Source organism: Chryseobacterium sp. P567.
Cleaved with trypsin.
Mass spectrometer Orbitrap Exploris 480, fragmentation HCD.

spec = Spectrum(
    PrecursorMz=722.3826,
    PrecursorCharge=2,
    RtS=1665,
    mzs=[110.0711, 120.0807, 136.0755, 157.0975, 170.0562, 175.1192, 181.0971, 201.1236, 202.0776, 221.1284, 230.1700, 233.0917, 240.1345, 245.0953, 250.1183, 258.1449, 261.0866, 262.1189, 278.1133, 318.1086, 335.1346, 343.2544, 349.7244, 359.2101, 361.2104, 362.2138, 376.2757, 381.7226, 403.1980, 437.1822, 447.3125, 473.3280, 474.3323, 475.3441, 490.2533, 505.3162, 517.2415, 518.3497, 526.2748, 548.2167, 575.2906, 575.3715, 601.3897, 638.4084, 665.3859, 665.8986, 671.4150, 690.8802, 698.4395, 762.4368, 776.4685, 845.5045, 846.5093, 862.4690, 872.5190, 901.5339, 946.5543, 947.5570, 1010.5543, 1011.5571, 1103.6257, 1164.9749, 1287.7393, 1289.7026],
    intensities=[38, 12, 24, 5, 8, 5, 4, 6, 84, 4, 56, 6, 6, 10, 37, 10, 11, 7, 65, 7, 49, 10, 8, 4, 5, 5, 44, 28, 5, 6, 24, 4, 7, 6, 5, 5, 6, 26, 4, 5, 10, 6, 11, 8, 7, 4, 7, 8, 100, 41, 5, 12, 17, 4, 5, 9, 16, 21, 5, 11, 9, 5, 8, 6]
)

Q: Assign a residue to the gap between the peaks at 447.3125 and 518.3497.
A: gap=71.0372; residue=alanine (A); residue mass=71.0371

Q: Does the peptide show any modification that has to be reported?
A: Yes, the peptide has oxidation on M8 and a TMT 6/10/11-plex tag on K11.

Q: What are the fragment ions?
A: immonium F (120.0807), immonium Y (136.0755), intact tag (230.1700), internal-GVT-18 (240.1345), a2 (250.1183), internal-GVT (258.1449), b2-17 (261.0866), b2 (278.1133), b3-17 (318.1086), b3 (335.1346), y5-64(2+) (349.7244), y1 (376.2757), y5(2+) (381.7226), y2 (447.3125), b5-18 (517.2415), y3 (518.3497), y4-64 (601.3897), y4 (665.3859), y5-64 (698.4395), y5 (762.4368), y6-64 (845.5045), y7-64 (946.5543), y7 (1010.5543)

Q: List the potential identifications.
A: NYGVTFPM(+15.99)AAK(+229.16) [0.90]

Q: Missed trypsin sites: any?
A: No.

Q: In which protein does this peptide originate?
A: Glutathione peroxidase (EG352_04020, A0A2P1DVY3, Chryseobacterium indologenes), residues 118 to 128; it is shared, with other genes numbering 3.